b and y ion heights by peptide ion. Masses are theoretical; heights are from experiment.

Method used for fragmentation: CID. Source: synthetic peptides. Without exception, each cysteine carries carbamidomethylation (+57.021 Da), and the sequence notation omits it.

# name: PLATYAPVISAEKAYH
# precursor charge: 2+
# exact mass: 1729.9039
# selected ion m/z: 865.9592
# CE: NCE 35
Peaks
817.4329 ... 1.000 = y15++
1114.5891 ... 0.640 = y10
1185.6262 ... 0.210 = y11
760.8908 ... 0.120 = y14++
617.3293 ... 0.100 = b6
1575.8417 ... 0.090 = b15
805.3839 ... 0.080 = y7
1348.6896 ... 0.070 = y12
518.2722 ... 0.050 = y4
725.3723 ... 0.050 = y13++
918.4680 ... 0.050 = y8
788.4245 ... 0.040 = b15++
1449.7373 ... 0.040 = y13
282.1812 ... 0.030 = b3
546.2922 ... 0.030 = b5
557.7982 ... 0.030 = y10++
718.3519 ... 0.030 = y6
813.4505 ... 0.030 = b8
926.5346 ... 0.030 = b9
1213.6464 ... 0.030 = b12
383.2289 ... 0.020 = b4
647.3148 ... 0.020 = y5
706.8928 ... 0.020 = b14++
1017.5364 ... 0.020 = y9
1412.7784 ... 0.020 = b14
1520.7744 ... 0.020 = y14
319.1401 ... 0.010 = y2
390.1772 ... 0.010 = y3
593.3168 ... 0.010 = y11++
1013.5666 ... 0.010 = b10

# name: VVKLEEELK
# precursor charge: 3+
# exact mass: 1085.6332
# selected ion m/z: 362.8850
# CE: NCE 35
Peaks
444.7555 ... 1.000 = y7++
494.2897 ... 0.930 = y8++
260.1969 ... 0.140 = y2
199.1441 ... 0.090 = b2
414.2291 ... 0.080 = b7++
760.4087 ... 0.070 = y6
518.2820 ... 0.030 = y4
147.1128 ... 0.020 = y1
389.2395 ... 0.020 = y3
647.3246 ... 0.020 = y5
130.6021 ... 0.010 = y2++
285.1865 ... 0.010 = b5++
327.2391 ... 0.010 = b3
349.7078 ... 0.010 = b6++
470.7711 ... 0.010 = b8++

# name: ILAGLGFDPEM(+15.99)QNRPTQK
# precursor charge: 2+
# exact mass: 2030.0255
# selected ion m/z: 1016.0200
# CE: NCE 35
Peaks
1244.6052 ... 1.000 = y10
787.4349 ... 0.426 = b8
902.9360 ... 0.213 = y16++
871.4744 ... 0.115 = y7
622.8062 ... 0.098 = y10++
867.4174 ... 0.098 = y15++
1359.6321 ... 0.098 = y11
629.3729 ... 0.049 = y5
743.4158 ... 0.049 = y6
782.3646 ... 0.049 = y13++
838.9067 ... 0.049 = y14++
942.9673 ... 0.049 = b17++
1558.7682 ... 0.049 = b14
1563.7220 ... 0.049 = y13
355.2340 ... 0.033 = b4
468.3181 ... 0.033 = b5
473.2718 ... 0.033 = y4
525.3395 ... 0.033 = b6
672.4079 ... 0.033 = b7
1160.5657 ... 0.033 = b11
753.8539 ... 0.016 = y12++
828.4141 ... 0.016 = b15++
959.4780 ... 0.016 = y17++
1288.6241 ... 0.016 = b12
1506.7006 ... 0.016 = y12

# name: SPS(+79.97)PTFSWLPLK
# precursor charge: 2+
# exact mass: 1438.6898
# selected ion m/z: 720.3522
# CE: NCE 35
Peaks
357.2496 ... 1.000 = y3
743.4450 ... 0.670 = y6
1088.6139 ... 0.660 = y9
697.2593 ... 0.430 = b6
470.3337 ... 0.370 = y4
676.8361 ... 0.350 = y11++
656.4130 ... 0.340 = y5
544.8106 ... 0.290 = y9++
890.5134 ... 0.250 = y7
628.3098 ... 0.200 = y10++
1083.4547 ... 0.200 = b9
352.0904 ... 0.090 = b3
1293.5916 ... 0.080 = b11
970.3706 ... 0.070 = b8
991.5612 ... 0.070 = y8
260.1969 ... 0.060 = y2
445.7604 ... 0.050 = y7++
550.1909 ... 0.050 = b5
1255.6123 ... 0.050 = y10
496.2842 ... 0.040 = y8++
372.2262 ... 0.030 = y6++
784.2913 ... 0.030 = b7
1180.5074 ... 0.020 = b10
449.1432 ... 0.010 = b4

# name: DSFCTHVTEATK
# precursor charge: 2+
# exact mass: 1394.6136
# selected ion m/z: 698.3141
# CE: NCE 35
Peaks
640.8006 ... 1.000 = y11++
597.2846 ... 0.680 = y10++
886.4629 ... 0.670 = y8
785.4152 ... 0.590 = y7
549.2878 ... 0.520 = y5
1046.4935 ... 0.400 = y9
847.3403 ... 0.370 = b7
523.7504 ... 0.360 = y9++
648.3563 ... 0.360 = y6
1077.4305 ... 0.240 = b9
319.1976 ... 0.200 = y3
1148.4677 ... 0.190 = b10
748.2719 ... 0.180 = b6
1249.5154 ... 0.130 = b11
448.2402 ... 0.110 = y4
948.3880 ... 0.110 = b8
248.1605 ... 0.070 = y2
350.1347 ... 0.040 = b3
393.2112 ... 0.040 = y7++
510.1653 ... 0.040 = b4
611.2130 ... 0.040 = b5
1193.5619 ... 0.040 = y10
443.7351 ... 0.030 = y8++
625.2614 ... 0.030 = b11++
574.7375 ... 0.020 = b10++

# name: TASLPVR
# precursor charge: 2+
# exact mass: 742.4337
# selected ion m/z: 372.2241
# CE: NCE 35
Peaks
571.3562 ... 1.000 = y5
173.0921 ... 0.390 = b2
484.3242 ... 0.080 = y4
175.1190 ... 0.070 = y1
260.1241 ... 0.040 = b3
286.1818 ... 0.020 = y5++
642.3933 ... 0.010 = y6